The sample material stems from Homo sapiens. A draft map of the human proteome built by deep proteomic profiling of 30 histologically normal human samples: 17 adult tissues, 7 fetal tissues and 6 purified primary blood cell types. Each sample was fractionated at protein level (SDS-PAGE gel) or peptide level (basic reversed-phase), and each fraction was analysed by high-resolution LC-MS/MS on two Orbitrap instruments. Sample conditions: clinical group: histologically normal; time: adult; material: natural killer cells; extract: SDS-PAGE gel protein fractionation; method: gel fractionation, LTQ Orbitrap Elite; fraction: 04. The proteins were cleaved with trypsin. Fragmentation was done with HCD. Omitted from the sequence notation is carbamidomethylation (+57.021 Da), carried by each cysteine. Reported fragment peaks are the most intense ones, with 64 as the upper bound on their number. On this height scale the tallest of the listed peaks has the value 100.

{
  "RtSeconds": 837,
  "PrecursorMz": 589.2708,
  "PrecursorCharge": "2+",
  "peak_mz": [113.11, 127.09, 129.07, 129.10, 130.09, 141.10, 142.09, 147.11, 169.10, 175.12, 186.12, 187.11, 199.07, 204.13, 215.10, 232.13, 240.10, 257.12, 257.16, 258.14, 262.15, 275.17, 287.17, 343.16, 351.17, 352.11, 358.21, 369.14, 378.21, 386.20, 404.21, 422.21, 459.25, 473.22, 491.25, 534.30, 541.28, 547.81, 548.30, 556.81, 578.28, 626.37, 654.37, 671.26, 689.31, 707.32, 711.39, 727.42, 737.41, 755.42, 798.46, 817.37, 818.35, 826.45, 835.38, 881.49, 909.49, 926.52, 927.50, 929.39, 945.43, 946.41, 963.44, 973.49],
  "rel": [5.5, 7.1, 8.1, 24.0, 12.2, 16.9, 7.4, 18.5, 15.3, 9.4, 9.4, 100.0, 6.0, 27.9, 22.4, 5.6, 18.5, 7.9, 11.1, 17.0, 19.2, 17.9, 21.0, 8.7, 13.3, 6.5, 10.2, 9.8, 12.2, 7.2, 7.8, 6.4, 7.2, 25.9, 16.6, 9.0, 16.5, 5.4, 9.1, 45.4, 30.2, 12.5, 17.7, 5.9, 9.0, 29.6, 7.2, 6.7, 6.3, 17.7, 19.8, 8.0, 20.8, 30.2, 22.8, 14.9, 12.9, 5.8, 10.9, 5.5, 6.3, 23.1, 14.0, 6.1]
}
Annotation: 147.11 [y1 +K]; 275.17 [y2 +Q]; 404.21 [y3 +E]; 491.25 [y4 +S]; 578.28 [y5 +S]; 707.32 [y6 +E]; 835.38 [y7 +Q]; 963.44 [y8 +Q]; 215.10 [b2 +DV]; 343.16 [b3 +Q]; 129.10 [y1-18]; 130.09 [y1-17]; 257.16 [y2-18]; 258.14 [y2-17]; 386.20 [y3-18]; 689.31 [y6-18]; 817.37 [y7-18]; 818.35 [y7-17]; 945.43 [y8-18]; 946.41 [y8-17]; 473.22 [y8-18^2+]; 187.11 [a2]; 257.12 [internal QQ]
Putative peptide: DVQQESSEQK
Confidence in the match: very strong
Could also be: none found
Mods: none; Molecular formula: C46H76N14O22; Calculated mass: 1176.5259 Da; Mass error: +1.0 ppm; Taxon: Homo sapiens; Order not shown by the fragments: D1-V2